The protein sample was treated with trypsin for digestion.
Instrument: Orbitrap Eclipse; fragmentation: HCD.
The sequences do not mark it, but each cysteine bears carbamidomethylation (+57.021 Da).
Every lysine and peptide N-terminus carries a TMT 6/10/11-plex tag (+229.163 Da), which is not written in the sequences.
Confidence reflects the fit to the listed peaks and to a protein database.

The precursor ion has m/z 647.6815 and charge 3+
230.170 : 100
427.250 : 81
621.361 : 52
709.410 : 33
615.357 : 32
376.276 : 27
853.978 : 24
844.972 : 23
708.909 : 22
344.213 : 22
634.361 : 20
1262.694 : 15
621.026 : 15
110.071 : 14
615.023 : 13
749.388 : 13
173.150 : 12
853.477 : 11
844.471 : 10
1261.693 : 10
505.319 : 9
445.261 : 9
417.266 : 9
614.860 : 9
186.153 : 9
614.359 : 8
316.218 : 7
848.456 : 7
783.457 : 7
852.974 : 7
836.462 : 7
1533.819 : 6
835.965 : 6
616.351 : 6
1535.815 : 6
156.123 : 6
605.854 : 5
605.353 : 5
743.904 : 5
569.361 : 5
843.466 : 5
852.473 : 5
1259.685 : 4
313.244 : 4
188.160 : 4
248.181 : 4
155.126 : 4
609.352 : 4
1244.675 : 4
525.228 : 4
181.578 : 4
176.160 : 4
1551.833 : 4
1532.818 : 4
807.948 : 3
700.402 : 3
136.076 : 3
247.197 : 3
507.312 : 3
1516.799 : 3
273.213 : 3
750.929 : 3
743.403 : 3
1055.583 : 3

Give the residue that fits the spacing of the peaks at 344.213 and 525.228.
Gap 181.015: threonine (T) with phosphorylation, residue mass 181.014.

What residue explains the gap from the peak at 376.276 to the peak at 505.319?
Subtraction gives 129.043, which matches the residue mass of glutamate (E) (129.043).

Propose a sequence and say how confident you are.
  NT[+79.9663]PNKVDEEK (99%)

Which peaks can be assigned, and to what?
376.276 = y1, 505.319 = y2, 634.361 = y3, 749.388 = y4, 848.456 = y5, 708.909 = y8²⁺, 344.213 = b1, 525.228 = b2, 616.351 = y3-H2O, 700.402 = y8-NH3²⁺, 427.250 = b2-H3PO4, 605.353 = b7-H3PO4²⁺, 316.218 = a1, 615.023 = p-H3PO4³⁺, 569.361 = int. PNK, 783.457 = int. PNKVD, 230.170 = intact tag, 605.854 = b7-H3PO4²⁺ iso1, 709.410 = y8²⁺ iso1

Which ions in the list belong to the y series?
y1, y2, y3, y4, y5 and y8.

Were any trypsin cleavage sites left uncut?
The sequence shows 1: after K5.

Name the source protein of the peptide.
Erythrocyte membrane protein pfemp3 (PF3D7_1133200, Q8II32), residues 210 to 219.

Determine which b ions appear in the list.
b1 and b2.